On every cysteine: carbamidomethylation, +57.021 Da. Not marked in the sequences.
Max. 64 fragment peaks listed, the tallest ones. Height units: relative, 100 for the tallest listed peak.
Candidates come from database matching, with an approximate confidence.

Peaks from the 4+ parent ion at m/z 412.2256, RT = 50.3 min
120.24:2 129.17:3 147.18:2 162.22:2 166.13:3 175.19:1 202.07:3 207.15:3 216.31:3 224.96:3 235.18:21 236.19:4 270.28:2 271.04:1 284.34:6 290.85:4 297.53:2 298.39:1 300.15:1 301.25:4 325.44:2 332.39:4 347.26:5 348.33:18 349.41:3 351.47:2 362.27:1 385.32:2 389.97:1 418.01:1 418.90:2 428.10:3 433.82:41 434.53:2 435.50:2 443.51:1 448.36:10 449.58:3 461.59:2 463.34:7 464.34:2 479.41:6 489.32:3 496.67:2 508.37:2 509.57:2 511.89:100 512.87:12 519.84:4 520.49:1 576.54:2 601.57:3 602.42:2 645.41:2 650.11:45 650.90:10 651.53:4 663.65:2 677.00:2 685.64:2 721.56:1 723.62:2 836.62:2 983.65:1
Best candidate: LPHPYLDFSKPGFK [secure]
Mods: none
Chemical formula: C81H116N18O19
Matched intensity: 60%
Bond coverage: 9 of 13
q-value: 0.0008
Peaks accounted for:
120.24 2 ?
129.17 3 y1-H2O+
147.18 2 ?
162.22 2 ?
166.13 3 ?
175.19 1 ?
202.07 3 ?
207.15 3 ?
216.31 3 ?
224.96 3 ?
235.18 21 ?
236.19 4 ?
270.28 2 ?
271.04 1 ?
284.34 6 ?
290.85 4 ?
297.53 2 ?
298.39 1 ?
300.15 1 ?
301.25 4 ?
325.44 2 ?
332.39 4 y6++
347.26 5 ?
348.33 18 b3+
349.41 3 ?
351.47 2 ?
362.27 1 ?
385.32 2 ?
389.97 1 ?
418.01 1 ?
418.90 2 b7++
428.10 3 ?
433.82 41 y11+++
434.53 2 ?
435.50 2 ?
443.51 1 ?
448.36 10 y4+
449.58 3 ?
461.59 2 ?
463.34 7 y8++
464.34 2 ?
479.41 6 ?
489.32 3 ?
496.67 2 ?
508.37 2 ?
509.57 2 ?
511.89 100 y13+++
512.87 12 ?
519.84 4 y9++
520.49 1 ?
576.54 2 ?
601.57 3 y10++
602.42 2 ?
645.41 2 ?
650.11 45 y11++
650.90 10 ?
651.53 4 ?
663.65 2 ?
677.00 2 b12++
685.64 2 ?
721.56 1 ?
723.62 2 ?
836.62 2 ?
983.65 1 ?

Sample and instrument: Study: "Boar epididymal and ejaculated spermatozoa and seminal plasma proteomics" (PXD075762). Organism(s): Sus scrofa domesticus. Recorded for this sample: strain: Pietrain; material: epididymal spermatozoa; health: mature fertile; fraction: gel band 18; extract: SDS extraction, SDS-PAGE in-gel tryptic digest. Protease for the digest: trypsin. For these measurements the instrument was LTQ Orbitrap Velos and fragmentation was done by CID. Expect fragment mass errors of up to 0.5 m/z.